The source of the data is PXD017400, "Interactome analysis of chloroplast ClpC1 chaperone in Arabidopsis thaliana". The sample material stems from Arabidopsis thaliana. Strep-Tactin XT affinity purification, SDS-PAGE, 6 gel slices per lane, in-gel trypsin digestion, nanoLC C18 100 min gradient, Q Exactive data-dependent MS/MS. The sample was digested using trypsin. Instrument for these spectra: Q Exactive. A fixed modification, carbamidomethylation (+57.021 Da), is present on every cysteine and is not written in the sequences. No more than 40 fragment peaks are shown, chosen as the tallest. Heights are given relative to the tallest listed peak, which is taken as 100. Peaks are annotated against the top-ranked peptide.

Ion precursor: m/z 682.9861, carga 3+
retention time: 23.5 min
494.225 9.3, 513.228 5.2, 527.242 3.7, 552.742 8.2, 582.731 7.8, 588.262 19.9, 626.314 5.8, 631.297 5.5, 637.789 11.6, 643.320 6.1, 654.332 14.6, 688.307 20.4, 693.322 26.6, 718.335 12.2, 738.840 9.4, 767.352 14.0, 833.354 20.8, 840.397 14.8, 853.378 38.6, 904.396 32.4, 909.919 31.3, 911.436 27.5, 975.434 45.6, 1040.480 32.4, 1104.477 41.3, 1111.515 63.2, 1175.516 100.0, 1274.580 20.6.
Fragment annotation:
y5+: 631.30
y6+: 718.34
y7+: 833.35
y8+: 904.40
y9+: 975.43
y10+: 1104.48
y10++: 552.74
y11+: 1175.52
y11++: 588.26
y12+: 1274.58
y12++: 637.79
y14++: 738.84
y15++: 767.35
y17++: 853.38
y18++: 909.92
y6-CH4SO+: 654.33
y8-CH4SO+: 840.40
y9-CH4SO+: 911.44
y10-CH4SO+: 1040.48
y11-CH4SO+: 1111.52
Shortlist:
1) VELGDGTTVAEAADSHTM(ox)AR - almost certain
PTMs: oxidation on M18
Formula: C82H135N25O34S
Theoretical neutral mass: 2045.9324 Da
Error: +2.0 ppm
Share of listed intensity explained: 87%
Order not fixed by the main ion series: V1-E2, G4-D5, H16-R20